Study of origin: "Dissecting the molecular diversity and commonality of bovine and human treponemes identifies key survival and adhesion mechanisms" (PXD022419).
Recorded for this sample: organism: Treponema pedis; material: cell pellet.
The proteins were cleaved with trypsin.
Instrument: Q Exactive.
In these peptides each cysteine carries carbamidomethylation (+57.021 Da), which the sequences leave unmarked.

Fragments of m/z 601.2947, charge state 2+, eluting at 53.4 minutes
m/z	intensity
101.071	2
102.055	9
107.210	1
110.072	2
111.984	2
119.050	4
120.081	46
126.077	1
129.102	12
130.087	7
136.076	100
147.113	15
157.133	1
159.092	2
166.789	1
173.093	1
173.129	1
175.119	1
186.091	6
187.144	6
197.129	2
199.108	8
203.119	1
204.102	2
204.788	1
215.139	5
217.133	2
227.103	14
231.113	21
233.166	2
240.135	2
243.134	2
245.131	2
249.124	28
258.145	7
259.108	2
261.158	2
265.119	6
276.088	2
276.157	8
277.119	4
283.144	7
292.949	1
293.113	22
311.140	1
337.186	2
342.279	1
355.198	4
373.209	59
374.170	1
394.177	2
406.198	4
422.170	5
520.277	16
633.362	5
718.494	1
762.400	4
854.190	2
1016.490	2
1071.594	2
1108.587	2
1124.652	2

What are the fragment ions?
y1 147.113, y2 276.157, y3 373.209, y4 520.277, y5 633.362, y6 762.400, b2 277.119, y1-H2O 129.102, y1-NH3 130.087, y2-H2O 258.145, y3-H2O 355.198, b2-H2O 259.108, b3-H2O 422.170, a1 102.055, a2 249.124, PE-CO internal 199.108, EL-CO internal 215.139, FP-CO internal 217.133, PE internal 227.103, LF-CO internal 233.166, EL internal 243.134, FP internal 245.131, LF internal 261.158, YE-CO internal 265.119, FY-CO internal 283.144, YE internal 293.113, FY internal 311.140, FPE internal 374.170, YEL internal 406.198, imm(F) 120.081, imm(Y) 136.076

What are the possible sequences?
#1 EFYELFPEK	0.99

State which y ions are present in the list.
y1, y2, y3, y4, y5 and y6.